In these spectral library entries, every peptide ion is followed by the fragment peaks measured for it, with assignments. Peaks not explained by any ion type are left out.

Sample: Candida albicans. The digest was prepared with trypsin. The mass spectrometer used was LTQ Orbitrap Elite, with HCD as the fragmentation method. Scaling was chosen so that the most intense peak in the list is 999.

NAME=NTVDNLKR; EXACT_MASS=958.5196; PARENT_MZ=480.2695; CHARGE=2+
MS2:
112.088, 123 = imm. R-NH3
175.120, 555 = y1
188.104, 546 = a2
198.089, 269 = b2-H2O
216.100, 450 = b2
372.723, 215 = y6(2+)
423.249, 146 = y7(2+)
530.345, 393 = y4
645.372, 999 = y5
744.441, 826 = y6
Probability correct: 0.99